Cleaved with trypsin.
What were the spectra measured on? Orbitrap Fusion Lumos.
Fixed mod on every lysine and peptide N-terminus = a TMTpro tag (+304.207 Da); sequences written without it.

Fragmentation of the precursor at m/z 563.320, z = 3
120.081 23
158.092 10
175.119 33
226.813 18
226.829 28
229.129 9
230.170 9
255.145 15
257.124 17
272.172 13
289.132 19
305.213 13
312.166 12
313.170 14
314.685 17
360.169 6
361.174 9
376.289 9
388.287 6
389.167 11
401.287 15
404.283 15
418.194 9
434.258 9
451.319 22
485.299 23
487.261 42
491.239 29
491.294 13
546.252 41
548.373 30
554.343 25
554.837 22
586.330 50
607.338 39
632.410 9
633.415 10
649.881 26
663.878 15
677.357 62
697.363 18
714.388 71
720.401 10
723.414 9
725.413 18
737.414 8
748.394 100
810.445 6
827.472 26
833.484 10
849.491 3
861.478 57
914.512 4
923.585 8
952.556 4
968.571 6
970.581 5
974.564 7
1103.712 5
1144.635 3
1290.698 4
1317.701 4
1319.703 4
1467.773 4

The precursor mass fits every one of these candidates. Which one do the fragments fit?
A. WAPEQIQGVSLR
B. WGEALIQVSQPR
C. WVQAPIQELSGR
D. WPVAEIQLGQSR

B; WGEALIQVSQPR.

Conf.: secure, 99%
Fragment assignments:
| m/z | ion |
|---|---|
| 748.394 | b4 |
| 714.388 | y6 |
| 677.357 | b3 |
| 861.478 | b5 |
| 586.330 | y5 |
| 487.261 | y4 |
| 175.119 | y1 |
| 827.472 | y7 |
| 697.363 | y6-NH3 |
| 255.145 | y2-NH3 |
| 272.172 | y2 |
| 305.213 | intact tag |
| 491.294 | b1 |
| 720.401 | a4 |
| 833.484 | a5 |
| 158.092 | y1-NH3 |
| 974.564 | b6 |
| 810.445 | y7-NH3 |